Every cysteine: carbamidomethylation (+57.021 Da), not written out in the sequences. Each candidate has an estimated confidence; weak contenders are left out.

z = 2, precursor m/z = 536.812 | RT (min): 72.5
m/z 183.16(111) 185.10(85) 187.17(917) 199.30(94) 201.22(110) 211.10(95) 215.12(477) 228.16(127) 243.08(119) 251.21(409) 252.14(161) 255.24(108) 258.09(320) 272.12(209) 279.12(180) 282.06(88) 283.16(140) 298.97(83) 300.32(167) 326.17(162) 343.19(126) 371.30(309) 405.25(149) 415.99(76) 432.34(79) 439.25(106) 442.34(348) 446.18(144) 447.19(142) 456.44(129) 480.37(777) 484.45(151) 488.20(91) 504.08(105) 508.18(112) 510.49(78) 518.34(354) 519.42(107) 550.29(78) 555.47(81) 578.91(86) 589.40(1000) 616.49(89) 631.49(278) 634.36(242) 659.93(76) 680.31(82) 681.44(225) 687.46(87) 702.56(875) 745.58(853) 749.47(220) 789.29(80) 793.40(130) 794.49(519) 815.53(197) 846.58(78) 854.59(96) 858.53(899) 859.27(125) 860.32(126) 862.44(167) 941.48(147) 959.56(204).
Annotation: 255.24 = y2-NH3, 258.09 = b3, 272.12 = y2, 343.19 = a4, 371.30 = y3 or b4, 442.34 = y4, 484.45 = b5, 589.40 = y5, 631.49 = b6, 702.56 = y6, 815.53 = y7
Proposed peptide: AGELLFAVPR
How sure: near certain, 99%
Alternatives: none
PTMs: none; Intensity explained: 27%; Bonds covered: 5 of 9; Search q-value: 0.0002; Measured neutral mass: 1071.609 Da; Order not fixed by the main ion series: A1-E3, A7-V8, P9-R10

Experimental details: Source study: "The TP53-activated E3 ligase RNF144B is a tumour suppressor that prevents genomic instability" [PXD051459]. The material is from Mus musculus. Proteins were digested with trypsin. Instrument = Orbitrap Eclipse; fragmentation = HCD. Fragment tolerance: 0.5 m/z.